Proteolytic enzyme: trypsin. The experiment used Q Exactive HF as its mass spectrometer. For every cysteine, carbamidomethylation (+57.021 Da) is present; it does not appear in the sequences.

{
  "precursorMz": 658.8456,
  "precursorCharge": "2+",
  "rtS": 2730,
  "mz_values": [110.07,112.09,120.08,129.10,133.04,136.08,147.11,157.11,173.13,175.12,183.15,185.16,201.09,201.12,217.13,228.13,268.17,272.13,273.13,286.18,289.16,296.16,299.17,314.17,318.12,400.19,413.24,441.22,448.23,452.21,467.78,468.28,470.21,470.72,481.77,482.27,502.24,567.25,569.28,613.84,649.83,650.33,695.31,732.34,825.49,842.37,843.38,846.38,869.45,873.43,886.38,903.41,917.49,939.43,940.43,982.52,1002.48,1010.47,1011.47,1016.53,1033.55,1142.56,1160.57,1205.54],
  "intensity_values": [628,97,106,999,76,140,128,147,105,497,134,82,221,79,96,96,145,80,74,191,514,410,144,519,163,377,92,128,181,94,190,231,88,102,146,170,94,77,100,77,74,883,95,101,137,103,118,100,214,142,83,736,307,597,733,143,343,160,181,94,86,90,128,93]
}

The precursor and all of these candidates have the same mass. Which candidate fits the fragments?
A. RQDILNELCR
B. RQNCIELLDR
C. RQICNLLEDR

The answer is RQDILNELCR, option A. Matched b and y fragment ions: 8 for A, 3 for B and 3 for C.

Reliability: high
Fragment assignments: 650.33 (parent-NH3^2), 175.12 (y1), 400.19 (b3), 917.49 (y7), 869.45 (b7), 448.23 (y3), 318.12 (y2-NH3), 157.11 (y1-H2O), 982.52 (b8), 1160.57 (y9), 112.09 (immonium R-NH3), 1142.56 (b9), 133.04 (immonium C(cam)), 649.83 (parent-H2O^2)
Looks chimeric with: KVLNAIEGHAPFQYDNR (3+), giving 289.16 (y2), 567.25 (y4), 695.31 (y5), 825.49 (b8), 939.43 (y7), 1010.47 (y8)